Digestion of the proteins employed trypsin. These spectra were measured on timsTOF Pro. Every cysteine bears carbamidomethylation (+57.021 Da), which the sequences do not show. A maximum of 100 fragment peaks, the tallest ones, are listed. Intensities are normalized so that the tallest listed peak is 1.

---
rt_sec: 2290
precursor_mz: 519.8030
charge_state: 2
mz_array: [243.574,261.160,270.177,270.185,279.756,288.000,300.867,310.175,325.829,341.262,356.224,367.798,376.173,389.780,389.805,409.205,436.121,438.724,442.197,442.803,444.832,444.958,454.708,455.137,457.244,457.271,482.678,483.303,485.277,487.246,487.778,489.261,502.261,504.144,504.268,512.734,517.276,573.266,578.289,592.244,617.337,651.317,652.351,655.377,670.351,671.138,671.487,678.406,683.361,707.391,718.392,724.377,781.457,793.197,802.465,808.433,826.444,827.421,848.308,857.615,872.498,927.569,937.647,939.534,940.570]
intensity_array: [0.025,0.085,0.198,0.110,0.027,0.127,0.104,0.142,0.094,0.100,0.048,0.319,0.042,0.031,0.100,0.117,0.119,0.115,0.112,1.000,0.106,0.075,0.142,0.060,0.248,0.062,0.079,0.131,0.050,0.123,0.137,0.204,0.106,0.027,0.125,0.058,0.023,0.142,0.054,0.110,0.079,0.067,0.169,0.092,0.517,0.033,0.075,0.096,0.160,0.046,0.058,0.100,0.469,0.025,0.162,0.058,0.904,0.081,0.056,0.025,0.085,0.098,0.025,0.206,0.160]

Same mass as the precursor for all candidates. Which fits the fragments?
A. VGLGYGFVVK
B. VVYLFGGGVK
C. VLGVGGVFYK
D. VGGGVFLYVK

Answer: C
Matching the b and y ions to the spectrum gives 2 for A, 1 for B, 6 for C and 2 for D.

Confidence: high, 99%
Identified fragments: 270.18 b3; 310.18 y2; 457.24 y3; 670.35 y6; 826.44 y8; 939.53 y9